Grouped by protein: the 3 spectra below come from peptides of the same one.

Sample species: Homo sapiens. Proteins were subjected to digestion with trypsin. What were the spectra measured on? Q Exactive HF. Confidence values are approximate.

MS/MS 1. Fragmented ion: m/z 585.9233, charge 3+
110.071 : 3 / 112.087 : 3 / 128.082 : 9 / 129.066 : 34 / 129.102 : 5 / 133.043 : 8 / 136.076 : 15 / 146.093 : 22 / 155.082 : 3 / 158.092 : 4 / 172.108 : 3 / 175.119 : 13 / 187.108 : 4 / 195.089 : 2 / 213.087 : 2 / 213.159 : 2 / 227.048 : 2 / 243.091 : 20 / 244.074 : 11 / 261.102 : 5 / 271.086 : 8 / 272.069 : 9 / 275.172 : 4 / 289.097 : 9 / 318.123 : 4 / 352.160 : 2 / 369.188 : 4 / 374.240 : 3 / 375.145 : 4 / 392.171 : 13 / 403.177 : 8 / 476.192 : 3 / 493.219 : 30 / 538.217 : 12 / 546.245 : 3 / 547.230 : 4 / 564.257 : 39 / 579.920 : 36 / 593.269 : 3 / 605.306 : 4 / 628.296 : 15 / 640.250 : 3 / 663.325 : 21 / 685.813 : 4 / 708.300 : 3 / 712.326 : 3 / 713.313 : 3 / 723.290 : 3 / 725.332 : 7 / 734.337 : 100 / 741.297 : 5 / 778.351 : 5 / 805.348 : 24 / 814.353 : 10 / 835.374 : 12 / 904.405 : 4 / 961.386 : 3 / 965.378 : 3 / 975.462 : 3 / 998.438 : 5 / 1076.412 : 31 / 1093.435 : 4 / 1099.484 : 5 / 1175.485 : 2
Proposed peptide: QC(+57.02)PDRTYGDVATGC(+57.02)R (0.99)
Explained peaks:
110.071 : 3 (?) / 112.087 : 3 (imm(R-NH3)) / 128.082 : 9 (?) / 129.066 : 34 (?) / 129.102 : 5 (?) / 133.043 : 8 (imm(C(cam))) / 136.076 : 15 (imm(Y)) / 146.093 : 22 (?) / 155.082 : 3 (?) / 158.092 : 4 (y1-NH3+) / 172.108 : 3 (?) / 175.119 : 13 (y1+) / 187.108 : 4 (?) / 195.089 : 2 (?) / 213.087 : 2 (int. PD) / 213.159 : 2 (?) / 227.048 : 2 (?) / 243.091 : 20 (?) / 244.074 : 11 (?) / 261.102 : 5 (a2+) / 271.086 : 8 (b2-H2O+) / 272.069 : 9 (b2-NH3+) / 275.172 : 4 (?) / 289.097 : 9 (b2+) / 318.123 : 4 (y2-NH3+) / 352.160 : 2 (?) / 369.188 : 4 (int. PDR) / 374.240 : 3 (?) / 375.145 : 4 (y3-NH3+) / 392.171 : 13 (y3+) / 403.177 : 8 (?) / 476.192 : 3 (y4-NH3+) / 493.219 : 30 (y4+) / 538.217 : 12 (b9-H2O++) / 546.245 : 3 (y5-H2O+) / 547.230 : 4 (?) / 564.257 : 39 (y5+) / 579.920 : 36 (precursor-H2O+++) / 593.269 : 3 (?) / 605.306 : 4 (?) / 628.296 : 15 (y11++) / 640.250 : 3 (b5-NH3+) / 663.325 : 21 (y6+) / 685.813 : 4 (y12++) / 708.300 : 3 (?) / 712.326 : 3 (?) / 713.313 : 3 (?) / 723.290 : 3 (?) / 725.332 : 7 (y13-H2O++) / 734.337 : 100 (y13++) / 741.297 : 5 (b6-NH3+) / 778.351 : 5 (y7+) / 805.348 : 24 (y14-H2O++) / 814.353 : 10 (y14++) / 835.374 : 12 (y8+) / 904.405 : 4 (?) / 961.386 : 3 (b8-NH3+) / 965.378 : 3 (?) / 975.462 : 3 (?) / 998.438 : 5 (y9+) / 1076.412 : 31 (b9-NH3+) / 1093.435 : 4 (b9+) / 1099.484 : 5 (y10+) / 1175.485 : 2 (b10-NH3+)

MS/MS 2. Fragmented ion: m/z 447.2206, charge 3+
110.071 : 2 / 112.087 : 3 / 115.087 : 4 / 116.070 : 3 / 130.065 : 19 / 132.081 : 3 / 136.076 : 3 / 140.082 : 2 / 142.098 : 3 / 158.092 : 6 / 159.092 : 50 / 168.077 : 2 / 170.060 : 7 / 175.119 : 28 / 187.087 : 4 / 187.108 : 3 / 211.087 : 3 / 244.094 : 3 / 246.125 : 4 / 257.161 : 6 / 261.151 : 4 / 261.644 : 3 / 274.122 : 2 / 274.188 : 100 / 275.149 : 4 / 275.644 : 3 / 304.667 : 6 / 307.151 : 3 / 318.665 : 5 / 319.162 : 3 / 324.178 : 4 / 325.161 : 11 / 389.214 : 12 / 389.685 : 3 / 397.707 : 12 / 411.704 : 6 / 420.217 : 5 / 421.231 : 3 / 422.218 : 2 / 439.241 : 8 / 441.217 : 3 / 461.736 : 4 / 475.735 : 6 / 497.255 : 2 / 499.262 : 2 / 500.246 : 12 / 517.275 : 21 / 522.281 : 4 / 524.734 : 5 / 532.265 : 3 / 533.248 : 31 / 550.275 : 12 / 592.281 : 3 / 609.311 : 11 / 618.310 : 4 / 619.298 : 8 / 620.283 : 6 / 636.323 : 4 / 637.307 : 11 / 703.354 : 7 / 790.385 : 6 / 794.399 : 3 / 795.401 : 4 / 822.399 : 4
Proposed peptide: (-17.03)-QGRPQSWQDVR (0.99)
Explained peaks:
110.071 : 2 (?) / 112.087 : 3 (imm(R-NH3)) / 115.087 : 4 (?) / 116.070 : 3 (?) / 130.065 : 19 (?) / 132.081 : 3 (?) / 136.076 : 3 (?) / 140.082 : 2 (?) / 142.098 : 3 (?) / 158.092 : 6 (y1-NH3+) / 159.092 : 50 (imm(W)) / 168.077 : 2 (?) / 170.060 : 7 (?) / 175.119 : 28 (y1+) / 187.087 : 4 (?) / 187.108 : 3 (?) / 211.087 : 3 (?) / 244.094 : 3 (int. QD) / 246.125 : 4 (int. SW-CO) / 257.161 : 6 (y2-NH3+) / 261.151 : 4 (?) / 261.644 : 3 (?) / 274.122 : 2 (int. SW) / 274.188 : 100 (y2+) / 275.149 : 4 (?) / 275.644 : 3 (b5++) / 304.667 : 6 (?) / 307.151 : 3 (b3-H2O+) / 318.665 : 5 (?) / 319.162 : 3 (?) / 324.178 : 4 (?) / 325.161 : 11 (b3+) / 389.214 : 12 (y3+) / 389.685 : 3 (?) / 397.707 : 12 (?) / 411.704 : 6 (?) / 420.217 : 5 (?) / 421.231 : 3 (?) / 422.218 : 2 (b4+) / 439.241 : 8 (int. GRPQ) / 441.217 : 3 (precursor-H2O+++) / 461.736 : 4 (?) / 475.735 : 6 (?) / 497.255 : 2 (?) / 499.262 : 2 (y4-H2O+) / 500.246 : 12 (y4-NH3+) / 517.275 : 21 (y4+) / 522.281 : 4 (a5+) / 524.734 : 5 (b9-H2O++) / 532.265 : 3 (b5-H2O+) / 533.248 : 31 (b5-NH3+) / 550.275 : 12 (b5+) / 592.281 : 3 (?) / 609.311 : 11 (a6+) / 618.310 : 4 (?) / 619.298 : 8 (b6-H2O+) / 620.283 : 6 (b6-NH3+) / 636.323 : 4 (?) / 637.307 : 11 (b6+) / 703.354 : 7 (y5+) / 790.385 : 6 (y6+) / 794.399 : 3 (?) / 795.401 : 4 (?) / 822.399 : 4 (?)

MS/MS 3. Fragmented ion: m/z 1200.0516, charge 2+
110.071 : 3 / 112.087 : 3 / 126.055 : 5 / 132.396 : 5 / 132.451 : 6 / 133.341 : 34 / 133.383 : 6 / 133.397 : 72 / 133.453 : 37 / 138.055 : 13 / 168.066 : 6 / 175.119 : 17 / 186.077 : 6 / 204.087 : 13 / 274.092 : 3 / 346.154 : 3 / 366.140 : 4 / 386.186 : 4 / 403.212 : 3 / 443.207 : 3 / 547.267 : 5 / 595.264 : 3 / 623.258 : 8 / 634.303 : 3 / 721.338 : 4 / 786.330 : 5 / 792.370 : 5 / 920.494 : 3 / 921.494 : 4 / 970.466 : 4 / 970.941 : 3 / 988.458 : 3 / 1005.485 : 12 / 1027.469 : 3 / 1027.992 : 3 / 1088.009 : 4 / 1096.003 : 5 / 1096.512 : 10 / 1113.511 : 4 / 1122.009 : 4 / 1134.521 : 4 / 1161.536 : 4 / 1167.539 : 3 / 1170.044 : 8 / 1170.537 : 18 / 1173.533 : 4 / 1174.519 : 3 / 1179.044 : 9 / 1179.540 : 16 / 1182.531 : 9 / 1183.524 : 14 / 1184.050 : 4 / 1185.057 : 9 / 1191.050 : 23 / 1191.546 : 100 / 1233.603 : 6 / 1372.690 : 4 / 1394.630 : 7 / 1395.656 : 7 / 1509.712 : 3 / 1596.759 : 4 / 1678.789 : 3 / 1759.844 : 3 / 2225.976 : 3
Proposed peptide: (-17.03)-QPHNYYSHRVENVASSSGPMR (0.99)
Explained peaks:
110.071 : 3 (imm(H)) / 112.087 : 3 (imm(R-NH3)) / 126.055 : 5 (?) / 132.396 : 5 (?) / 132.451 : 6 (?) / 133.341 : 34 (?) / 133.383 : 6 (?) / 133.397 : 72 (?) / 133.453 : 37 (?) / 138.055 : 13 (?) / 168.066 : 6 (?) / 175.119 : 17 (y1+) / 186.077 : 6 (?) / 204.087 : 13 (?) / 274.092 : 3 (?) / 346.154 : 3 (b3+) / 366.140 : 4 (?) / 386.186 : 4 (y3-NH3+) / 403.212 : 3 (y3+) / 443.207 : 3 (y4-NH3+) / 547.267 : 5 (y5+) / 595.264 : 3 (a5+) / 623.258 : 8 (b5+) / 634.303 : 3 (y6+) / 721.338 : 4 (y7+) / 786.330 : 5 (b6+) / 792.370 : 5 (y8+) / 920.494 : 3 (?) / 921.494 : 4 (?) / 970.466 : 4 (y17++) / 970.941 : 3 (?) / 988.458 : 3 (y10-NH3+) / 1005.485 : 12 (y10+) / 1027.469 : 3 (y18++) / 1027.992 : 3 (?) / 1088.009 : 4 (?) / 1096.003 : 5 (y19++) / 1096.512 : 10 (y19++ 13C) / 1113.511 : 4 (?) / 1122.009 : 4 (?) / 1134.521 : 4 (y11+) / 1161.536 : 4 (?) / 1167.539 : 3 (?) / 1170.044 : 8 (?) / 1170.537 : 18 (?) / 1173.533 : 4 (?) / 1174.519 : 3 (?) / 1179.044 : 9 (?) / 1179.540 : 16 (?) / 1182.531 : 9 (?) / 1183.524 : 14 (?) / 1184.050 : 4 (?) / 1185.057 : 9 (?) / 1191.050 : 23 (precursor-H2O++) / 1191.546 : 100 (precursor-NH3++) / 1233.603 : 6 (y12+) / 1372.690 : 4 (y13-NH3+) / 1394.630 : 7 (b11+) / 1395.656 : 7 (?) / 1509.712 : 3 (y14-NH3+) / 1596.759 : 4 (y15-NH3+) / 1678.789 : 3 (b14+) / 1759.844 : 3 (y16-NH3+) / 2225.976 : 3 (?)

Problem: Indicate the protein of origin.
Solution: Laminin subunit beta-3 (LAMB3, Q13751).

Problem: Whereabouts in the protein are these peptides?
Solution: QPHNYYSHRVENVASSSGPMR (73-93), QGRPQSWQDVR (162-172), QCPDRTYGDVATGCR (518-532).

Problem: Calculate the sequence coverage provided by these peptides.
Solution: 47 of its 1172 residues (4%).